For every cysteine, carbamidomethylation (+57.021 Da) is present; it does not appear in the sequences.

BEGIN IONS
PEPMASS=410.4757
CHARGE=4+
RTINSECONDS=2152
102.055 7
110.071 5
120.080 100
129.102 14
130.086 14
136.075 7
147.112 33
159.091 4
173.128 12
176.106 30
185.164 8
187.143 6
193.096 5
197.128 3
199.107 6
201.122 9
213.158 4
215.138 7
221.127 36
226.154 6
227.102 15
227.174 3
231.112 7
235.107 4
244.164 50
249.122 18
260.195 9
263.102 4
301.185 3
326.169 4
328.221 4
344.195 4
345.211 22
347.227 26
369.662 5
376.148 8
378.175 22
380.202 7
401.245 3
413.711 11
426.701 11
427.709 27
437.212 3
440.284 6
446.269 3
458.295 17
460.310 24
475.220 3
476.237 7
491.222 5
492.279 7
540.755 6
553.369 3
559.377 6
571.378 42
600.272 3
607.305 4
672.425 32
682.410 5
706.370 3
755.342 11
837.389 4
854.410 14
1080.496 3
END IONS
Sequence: KNHPYDVPEVISLK, 99%
Modifications: none; Elemental formula: C75H119N19O22; Calculated monoisotopic mass: 1637.8777 Da; Precursor mass error: -2.4 ppm; Share of listed intensity explained: 34%; Cleavages seen: 9 of 13; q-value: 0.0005; Protein match: Protein CutA homolog (LOC116297729, A0A6P8I2X6); Measured neutral mass: 1637.874 Da
Marked peaks: 147.112 -> y_1 +K, 260.195 -> y_2 +L, 347.227 -> y_3 +S, 460.310 -> y_4 +I, 559.377 -> y_5 +V, 380.202 -> b_3 +KNH, 755.342 -> b_6 +PYD, 378.175 -> b_6 2+, 854.410 -> b_7 +V, 427.709 -> b_7 2+, 476.237 -> b_8 2+ +P, 1080.496 -> b_9 +E, 540.755 -> b_9 2+, 129.102 -> y_1-H2O, 130.086 -> y_1-NH3, 369.662 -> b_6-NH3 2+, 837.389 -> b_7-NH3, 326.169 -> VPE internal, 376.148 -> PYD internal, 475.220 -> PYDV internal, 102.055 -> imm E, 110.071 -> imm H, 136.075 -> imm Y

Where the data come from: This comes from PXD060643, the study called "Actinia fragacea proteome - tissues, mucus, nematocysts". The sample originates from Actinia fragacea. Conditions of this sample: extract: SDT buffer protein extract, trypsin digest. Digestion: trypsin. Mass spectrometer: Q Exactive HF. Fragmentation method: HCD.